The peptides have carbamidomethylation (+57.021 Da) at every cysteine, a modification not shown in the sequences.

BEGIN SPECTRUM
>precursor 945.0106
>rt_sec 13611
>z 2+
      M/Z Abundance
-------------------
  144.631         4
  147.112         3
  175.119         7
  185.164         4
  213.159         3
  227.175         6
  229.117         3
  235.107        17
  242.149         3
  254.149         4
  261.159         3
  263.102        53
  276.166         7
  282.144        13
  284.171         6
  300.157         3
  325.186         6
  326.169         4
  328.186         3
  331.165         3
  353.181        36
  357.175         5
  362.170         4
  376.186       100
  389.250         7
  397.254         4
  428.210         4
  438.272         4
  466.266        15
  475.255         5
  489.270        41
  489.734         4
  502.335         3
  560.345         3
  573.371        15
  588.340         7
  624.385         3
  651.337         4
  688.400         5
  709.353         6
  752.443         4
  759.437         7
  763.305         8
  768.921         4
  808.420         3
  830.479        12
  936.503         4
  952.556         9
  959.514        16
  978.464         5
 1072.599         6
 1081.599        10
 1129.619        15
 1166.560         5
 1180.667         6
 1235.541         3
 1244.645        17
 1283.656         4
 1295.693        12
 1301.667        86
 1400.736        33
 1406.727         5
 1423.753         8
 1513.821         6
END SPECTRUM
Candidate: [Gln->pyro-Glu]-QAVALQDVESLQNLLHK
Posterior probability: 0.99
Elemental formula: C83H137N23O27
Calculated monoisotopic mass: 1888.0054 Da
Mass error: +0.6 ppm
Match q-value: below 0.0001
Residues whose order the peaks leave open: Q1-V3, S10-L11, N13-L14
Assignments: 353.18 b(4), 466.27 b(5), 282.14 b(3), 1295.69 y(11), 1081.60 y(9), 952.56 y(8), 1423.75 y(12), 325.19 a(4), 284.17 y(2), 709.35 b(7), 1180.67 y(10), 357.18 int(LQD), 1406.73 y(12)-NH3, 936.50 prec-NH3++, 752.44 y(6), 438.27 a(5), 254.15 a(3), 397.25 y(3), 428.21 int(ALQD), 768.92 y(13)++, 624.39 y(5), 242.15 int(AVA), 147.11 y(1), 808.42 b(8)
Likely interfering peptide: DFLLVGNGLEAADALITR, 2+, precursor 944.51. Ions: 175.12 y(1), 263.10 b(2), 276.17 y(2), 376.19 b(3), 389.25 y(3), 489.27 b(4), 502.34 y(4), 573.37 y(5), 588.34 b(5), 688.40 y(6), 759.44 y(7), 959.51 y(9), 1072.60 y(10), 1129.62 y(11)

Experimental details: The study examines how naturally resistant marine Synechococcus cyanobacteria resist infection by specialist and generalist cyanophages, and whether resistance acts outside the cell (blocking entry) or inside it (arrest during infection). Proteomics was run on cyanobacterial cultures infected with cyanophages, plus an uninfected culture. Digestion: trypsin. MS2 spectra: HCD, acquired on Q Exactive.